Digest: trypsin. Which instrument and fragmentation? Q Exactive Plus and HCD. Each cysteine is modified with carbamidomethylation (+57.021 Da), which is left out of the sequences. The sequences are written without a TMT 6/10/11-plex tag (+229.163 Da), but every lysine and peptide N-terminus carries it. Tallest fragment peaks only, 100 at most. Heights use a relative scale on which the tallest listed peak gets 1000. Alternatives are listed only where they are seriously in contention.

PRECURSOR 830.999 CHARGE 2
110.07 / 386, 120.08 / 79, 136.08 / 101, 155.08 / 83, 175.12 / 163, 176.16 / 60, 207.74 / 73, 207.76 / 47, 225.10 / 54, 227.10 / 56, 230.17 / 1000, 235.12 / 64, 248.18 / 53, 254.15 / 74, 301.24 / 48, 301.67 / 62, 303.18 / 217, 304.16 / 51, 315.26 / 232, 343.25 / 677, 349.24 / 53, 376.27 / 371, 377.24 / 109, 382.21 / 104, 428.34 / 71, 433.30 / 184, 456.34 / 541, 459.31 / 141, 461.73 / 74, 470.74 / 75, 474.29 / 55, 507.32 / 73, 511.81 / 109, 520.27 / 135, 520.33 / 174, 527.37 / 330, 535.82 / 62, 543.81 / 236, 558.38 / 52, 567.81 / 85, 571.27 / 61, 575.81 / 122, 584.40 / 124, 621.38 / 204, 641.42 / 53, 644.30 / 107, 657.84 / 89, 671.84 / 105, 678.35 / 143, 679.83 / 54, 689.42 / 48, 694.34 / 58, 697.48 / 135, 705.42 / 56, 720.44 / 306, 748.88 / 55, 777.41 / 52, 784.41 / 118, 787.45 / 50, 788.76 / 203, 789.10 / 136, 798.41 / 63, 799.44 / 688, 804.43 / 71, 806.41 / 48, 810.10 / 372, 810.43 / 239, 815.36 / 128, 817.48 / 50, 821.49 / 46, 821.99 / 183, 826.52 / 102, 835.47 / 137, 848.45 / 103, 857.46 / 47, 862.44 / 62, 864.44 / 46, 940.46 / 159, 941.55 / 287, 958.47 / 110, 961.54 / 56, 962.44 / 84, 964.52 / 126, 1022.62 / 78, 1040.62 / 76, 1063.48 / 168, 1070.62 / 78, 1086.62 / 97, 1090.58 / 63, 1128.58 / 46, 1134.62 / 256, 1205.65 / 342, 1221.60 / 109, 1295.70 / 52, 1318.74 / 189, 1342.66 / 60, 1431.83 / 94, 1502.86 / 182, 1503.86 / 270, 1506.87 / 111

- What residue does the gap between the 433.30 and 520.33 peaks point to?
  It works out to 87.03, which fits serine (S) (residue mass 87.03).

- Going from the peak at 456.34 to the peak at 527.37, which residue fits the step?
  The difference is 71.03, which corresponds to alanine (A), residue mass 71.04.

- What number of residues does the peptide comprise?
  A total of 12 residues.

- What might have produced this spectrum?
  LIAGLEDVTSGK, very strong

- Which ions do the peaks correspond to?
  376.27 [y(1) +K], 433.30 [y(2) +G], 520.33 [y(3) +S], 720.44 [y(5) +VT], 835.47 [y(6) +D], 964.52 [y(7) +E], 1134.62 [y(9) +GL], 567.81 [y(9)++], 1205.65 [y(10) +A], 1318.74 [y(11) +I], 343.25 [b(1) +L], 456.34 [b(2) +I], 527.37 [b(3) +A], 584.40 [b(4) +G], 697.48 [b(5) +L], 826.52 [b(6) +E], 941.55 [b(7) +D], 1040.62 [b(8) +V], 1022.62 [b(8)-H2O], 315.26 [a(1)], 428.34 [a(2)], 821.99 [p-H2O++], 230.17 [intact tag]
Probable second peptide in the scan: FWDVALEDHPGVQM(+15.99)VM(+15.99)K (3+), giving 678.35 [b(3)], 777.41 [b(4)], 848.45 [b(5)], 961.54 [b(6)], 1090.58 [b(7)], 1342.66 [b(9)]